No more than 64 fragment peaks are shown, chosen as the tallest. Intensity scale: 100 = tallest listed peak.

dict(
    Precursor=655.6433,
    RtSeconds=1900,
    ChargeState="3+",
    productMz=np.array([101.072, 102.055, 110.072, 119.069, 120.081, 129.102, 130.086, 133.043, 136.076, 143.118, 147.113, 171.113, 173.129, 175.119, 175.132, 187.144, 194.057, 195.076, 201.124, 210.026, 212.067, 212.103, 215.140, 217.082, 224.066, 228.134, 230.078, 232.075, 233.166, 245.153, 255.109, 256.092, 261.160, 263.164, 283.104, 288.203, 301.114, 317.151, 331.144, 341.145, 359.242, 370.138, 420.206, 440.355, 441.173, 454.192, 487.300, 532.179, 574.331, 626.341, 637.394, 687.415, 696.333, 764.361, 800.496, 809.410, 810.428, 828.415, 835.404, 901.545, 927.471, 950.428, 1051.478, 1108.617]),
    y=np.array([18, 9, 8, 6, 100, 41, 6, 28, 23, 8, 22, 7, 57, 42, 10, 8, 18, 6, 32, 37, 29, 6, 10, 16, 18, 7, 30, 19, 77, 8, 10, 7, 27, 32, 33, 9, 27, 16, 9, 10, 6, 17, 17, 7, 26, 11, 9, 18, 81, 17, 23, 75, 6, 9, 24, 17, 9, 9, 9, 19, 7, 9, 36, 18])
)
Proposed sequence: (fo)-NSAC(cam)AVSEGC(cam)TLLSQALR
How sure: likely, 75%
Runners-up: NS(fo)AC(cam)AVSEGC(cam)TLLSQALR - long shot, 15%
The fragments leave the site open.
From protein: Talin rod domain-containing protein 1 (TLNRD1, Q9H1K6)
Protein positions: 328-345
Species: Homo sapiens
Marked peaks, assuming the first: 175.119 (y1+), 288.203 (y2+), 359.242 (y3+), 487.300 (y4+), 574.331 (y5+), 687.415 (y6+), 800.496 (y7+), 901.545 (y8+), 230.078 (b2+), 301.114 (b3+), 532.179 (b5+), 212.067 (b2-H2O+), 283.104 (b3-H2O+), 331.144 (int(C(cam)AV)), 101.072 (immonium Q), 102.055 (immonium E), 133.043 (immonium C(cam))

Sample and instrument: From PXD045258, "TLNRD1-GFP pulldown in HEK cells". This one is from Homo sapiens. Experimental condition: strain: HEK293T; material: cell lysate; genotype: transient expression of GFP-TLNRD1; treatment: GFP-TLNRD1 bait; medium: DMEM with 10% fetal bovine serum; extract: GFP-Trap pulldown. The peptides result from digestion with trypsin. Acquisition: HCD on Orbitrap Fusion Lumos.